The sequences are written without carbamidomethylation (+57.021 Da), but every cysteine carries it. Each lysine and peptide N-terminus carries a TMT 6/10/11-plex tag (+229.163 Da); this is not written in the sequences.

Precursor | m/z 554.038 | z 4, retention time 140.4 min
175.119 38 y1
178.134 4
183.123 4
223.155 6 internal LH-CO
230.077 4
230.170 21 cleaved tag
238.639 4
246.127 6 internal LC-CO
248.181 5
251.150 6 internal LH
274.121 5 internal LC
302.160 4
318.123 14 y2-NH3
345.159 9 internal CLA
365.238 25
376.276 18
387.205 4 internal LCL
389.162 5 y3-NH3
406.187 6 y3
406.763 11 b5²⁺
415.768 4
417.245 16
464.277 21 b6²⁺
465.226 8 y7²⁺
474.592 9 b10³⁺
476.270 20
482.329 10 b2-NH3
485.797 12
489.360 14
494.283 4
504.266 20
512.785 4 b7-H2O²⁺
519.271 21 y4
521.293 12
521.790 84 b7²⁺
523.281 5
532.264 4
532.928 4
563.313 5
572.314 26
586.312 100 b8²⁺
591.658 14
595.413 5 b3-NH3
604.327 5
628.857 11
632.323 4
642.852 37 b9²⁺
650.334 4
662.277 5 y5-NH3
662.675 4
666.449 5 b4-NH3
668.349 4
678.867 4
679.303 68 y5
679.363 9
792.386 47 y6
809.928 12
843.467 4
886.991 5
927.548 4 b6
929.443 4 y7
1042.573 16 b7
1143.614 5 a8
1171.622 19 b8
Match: RLLAEDDELHLCLACR
ID confidence: near certain, 99%
Alternatives: none
Molecular formula: C90[13C]4H158N27[15N]O29S2
Monoisotopic mass: 2212.1295 Da
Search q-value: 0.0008
Protein match: 3-keto-steroid reductase/17-beta-hydroxysteroid dehydrogenase 7 (HSD17B7, P56937)
Taxon: Homo sapiens
Precursor neutral mass: 2212.123 Da

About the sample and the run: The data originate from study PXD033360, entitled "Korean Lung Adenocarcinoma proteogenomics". Taxon: Homo sapiens. Conditions of this sample: material: lung tissue; clinical group: never-smoker lung adenocarcinoma without EGFR or ALK alteration; extract: tryptic peptides, high-pH reversed-phase fraction, global proteome; fraction: 12. The protease used was trypsin. Instrument: Q Exactive (fragmentation by HCD).